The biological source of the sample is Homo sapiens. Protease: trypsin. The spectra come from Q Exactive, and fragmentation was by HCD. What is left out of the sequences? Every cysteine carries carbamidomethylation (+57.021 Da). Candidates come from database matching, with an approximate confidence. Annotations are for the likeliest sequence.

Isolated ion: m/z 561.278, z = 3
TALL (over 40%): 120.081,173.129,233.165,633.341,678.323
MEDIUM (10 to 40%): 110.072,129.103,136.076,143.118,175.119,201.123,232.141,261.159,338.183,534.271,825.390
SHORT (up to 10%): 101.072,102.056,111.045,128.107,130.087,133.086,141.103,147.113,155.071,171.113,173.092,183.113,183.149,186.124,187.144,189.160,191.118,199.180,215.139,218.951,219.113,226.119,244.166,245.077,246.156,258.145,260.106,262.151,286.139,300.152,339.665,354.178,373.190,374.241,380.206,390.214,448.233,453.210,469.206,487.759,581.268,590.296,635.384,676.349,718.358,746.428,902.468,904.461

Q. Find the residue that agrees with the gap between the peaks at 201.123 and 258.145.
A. Peak-to-peak difference 57.022; matches glycine (G), residue mass 57.021.

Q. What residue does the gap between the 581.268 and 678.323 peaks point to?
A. The residue mass of proline (P) is 97.053, which matches the gap of 97.055.

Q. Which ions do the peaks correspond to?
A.
mz,ion
101.072,imm(Q)
102.056,imm(E)
120.081,imm(F)
136.076,imm(Y)
143.118,internal IG-CO
171.113,internal IG
173.129,a2
175.119,y1
183.113,b2-H2O
201.123,b2
226.119,internal PQ
245.077,internal DE
258.145,b3
286.139,internal GLD
338.183,y2
339.665,y5(2+)
373.190,internal FPQ
390.214,internal K(+114.04)F
453.210,y3
534.271,y7(2+)
581.268,y4
678.323,y5
825.390,y6

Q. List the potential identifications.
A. SIGLDEK(+114.04)FPQDYR [near certain]